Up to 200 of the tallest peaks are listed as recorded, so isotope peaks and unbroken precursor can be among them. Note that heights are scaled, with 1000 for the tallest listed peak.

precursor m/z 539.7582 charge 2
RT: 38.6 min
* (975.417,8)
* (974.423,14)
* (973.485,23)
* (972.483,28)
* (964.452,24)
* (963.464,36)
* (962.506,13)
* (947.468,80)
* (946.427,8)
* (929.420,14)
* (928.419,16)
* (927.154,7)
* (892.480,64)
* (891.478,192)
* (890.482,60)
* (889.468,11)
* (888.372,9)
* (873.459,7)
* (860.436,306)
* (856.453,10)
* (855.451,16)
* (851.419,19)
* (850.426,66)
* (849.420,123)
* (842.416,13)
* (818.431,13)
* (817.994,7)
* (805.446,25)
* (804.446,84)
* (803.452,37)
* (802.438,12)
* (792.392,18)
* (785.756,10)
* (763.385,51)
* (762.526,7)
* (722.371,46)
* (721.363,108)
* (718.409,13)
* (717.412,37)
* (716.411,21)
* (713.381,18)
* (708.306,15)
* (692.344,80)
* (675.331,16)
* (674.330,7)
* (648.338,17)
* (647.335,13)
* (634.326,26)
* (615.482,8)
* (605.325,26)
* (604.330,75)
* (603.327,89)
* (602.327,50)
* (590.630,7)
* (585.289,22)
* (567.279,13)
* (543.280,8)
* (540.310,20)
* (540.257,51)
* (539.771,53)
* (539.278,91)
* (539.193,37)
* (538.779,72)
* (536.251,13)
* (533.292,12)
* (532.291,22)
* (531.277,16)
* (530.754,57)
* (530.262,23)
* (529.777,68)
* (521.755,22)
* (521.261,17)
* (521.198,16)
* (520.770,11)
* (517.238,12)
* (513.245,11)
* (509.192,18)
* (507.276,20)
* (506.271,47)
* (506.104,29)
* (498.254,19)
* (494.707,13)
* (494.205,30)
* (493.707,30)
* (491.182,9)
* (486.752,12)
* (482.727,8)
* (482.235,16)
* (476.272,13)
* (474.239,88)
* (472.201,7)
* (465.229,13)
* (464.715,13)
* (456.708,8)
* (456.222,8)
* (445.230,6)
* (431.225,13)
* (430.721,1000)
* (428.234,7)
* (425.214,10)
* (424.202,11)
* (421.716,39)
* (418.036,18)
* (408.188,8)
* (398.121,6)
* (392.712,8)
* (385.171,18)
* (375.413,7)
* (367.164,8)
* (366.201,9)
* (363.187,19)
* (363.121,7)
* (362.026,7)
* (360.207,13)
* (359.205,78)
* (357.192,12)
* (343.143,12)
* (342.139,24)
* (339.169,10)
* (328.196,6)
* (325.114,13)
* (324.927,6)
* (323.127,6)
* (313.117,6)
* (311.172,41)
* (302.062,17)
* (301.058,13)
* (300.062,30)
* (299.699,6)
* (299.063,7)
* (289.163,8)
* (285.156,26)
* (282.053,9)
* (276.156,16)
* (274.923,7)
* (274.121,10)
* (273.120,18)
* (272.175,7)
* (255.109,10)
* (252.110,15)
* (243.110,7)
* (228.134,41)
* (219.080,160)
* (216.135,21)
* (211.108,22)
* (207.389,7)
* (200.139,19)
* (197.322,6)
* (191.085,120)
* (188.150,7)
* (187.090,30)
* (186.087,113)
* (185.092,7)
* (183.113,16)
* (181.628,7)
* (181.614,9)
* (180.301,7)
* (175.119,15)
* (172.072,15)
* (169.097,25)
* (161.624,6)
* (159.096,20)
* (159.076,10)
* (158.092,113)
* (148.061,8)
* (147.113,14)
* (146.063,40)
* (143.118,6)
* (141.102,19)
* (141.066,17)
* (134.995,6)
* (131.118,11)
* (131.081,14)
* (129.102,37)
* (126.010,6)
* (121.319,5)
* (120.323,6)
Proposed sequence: MSPASEISKE
Assignment confidence: 99%
PTMs: none
Monoisotopic mass: 1077.5012 Da
Mass error: +0.6 ppm
Bond coverage: 8 of 9
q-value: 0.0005
Species: Schizosaccharomyces pombe
Neutral mass: 1077.502 Da
Ions assigned: 430.721 y_8++, 860.436 y_8, 219.080 b_2, 191.085 a_2, 474.239 y_9++, 947.468 y_9, 692.344 y_6, 530.754 parent-H2O++, 763.385 y_7, 421.716 y_8-H2O++, 169.097 internal PA, 585.289 internal PASEIS, 216.135 internal SK, 363.187 y_3, 141.102 internal PA-CO, 498.254 internal PASEI, 385.171 internal PASE, 141.066 internal AS-H2O, 276.156 y_2, 131.081 internal AS-CO, 465.229 y_9-H2O++, 476.272 y_4, 431.225 y_8++ isotope, 159.076 internal AS, 148.061 y_1, 185.092 internal SP, 674.330 y_6-H2O

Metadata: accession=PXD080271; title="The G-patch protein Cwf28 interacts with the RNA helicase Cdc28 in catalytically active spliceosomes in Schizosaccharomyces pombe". The biological source of the sample is Schizosaccharomyces pombe. Sample conditions: strain: h- cwf28-TAP::KanMX4; genotype: Cwf28 C-terminally TAP-tagged; material: tandem affinity purification eluate from cells; treatment: bait: Cwf28-TAP; medium: YE + 5S, 32 °C; extract: tandem affinity purification, tryptic digest. The digesting enzyme was trypsin. Mass spectrometer LTQ Orbitrap Elite, fragmentation HCD.